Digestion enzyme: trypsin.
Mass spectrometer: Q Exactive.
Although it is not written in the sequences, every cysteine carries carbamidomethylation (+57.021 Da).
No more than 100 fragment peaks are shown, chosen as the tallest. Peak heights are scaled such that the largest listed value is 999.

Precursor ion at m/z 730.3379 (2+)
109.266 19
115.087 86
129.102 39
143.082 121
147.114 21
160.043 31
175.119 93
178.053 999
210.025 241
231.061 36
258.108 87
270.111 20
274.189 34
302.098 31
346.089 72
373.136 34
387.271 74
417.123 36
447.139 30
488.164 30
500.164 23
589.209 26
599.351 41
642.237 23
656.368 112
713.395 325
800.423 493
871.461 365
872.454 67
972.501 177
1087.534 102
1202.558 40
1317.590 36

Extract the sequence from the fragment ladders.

The neutral mass calculated from the precursor m/z 730.3379 and charge 2+ is 1458.661 Da.

y fragments, read from the C-terminus, starting with one water and one proton (19.018):
y1 175.119: +156.101 = R
y2 274.189: +99.070 = V
y3 387.271: +113.082 = L/I
y5 599.351: +212.080 = a gap that could be D + P
y6 656.368: +57.017 = G
y7 713.395: +57.027 = G
y8 800.423: +87.028 = S
y9 871.461: +71.038 = A
y10 972.501: +101.040 = T
y11 1087.534: +115.033 = D
y12 1202.558: +115.024 = D
y13 1317.590: +115.032 = D
Last y ion to MH+: 142.08 = maybe A + A

b series, read from the N-terminus, starting from a proton (1.007):
b2 143.082: +142.075 = maybe A + A
b3 258.108: +115.026 = D
b4 373.136: +115.028 = D
b5 488.164: +115.028 = D
b6 589.209: +101.045 = T

Reading, N- to C-terminus: (142.075 Da)DDDTASGG(212.080 Da)LVR (unresolved stretches are given as masses). I and L are not distinguished.

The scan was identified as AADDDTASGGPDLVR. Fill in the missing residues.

AA weighs 142.074, for the gap of 142.075.
PD weighs 212.080, for the gap of 212.080.
The peptide's calculated mass is 1458.659 Da.

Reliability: 99%
Annotation: a2+ at 115.087 | b2+ at 143.082 | y1+ at 175.119 | internal DD at 231.061 | b3+ at 258.108 | internal GPD at 270.111 | y2+ at 274.189 | internal ADD at 302.098 | internal DDD at 346.089 | b4+ at 373.136 | y3+ at 387.271 | internal ADDD at 417.123 | internal DDDT at 447.139 | b5+ at 488.164 | b6+ at 589.209 | y5+ at 599.351 | b7-H2O+ at 642.237 | y6+ at 656.368 | y7+ at 713.395 | y8+ at 800.423 | y9+ at 871.461 | y10+ at 972.501 | y11+ at 1087.534 | y12+ at 1202.558 | y13+ at 1317.590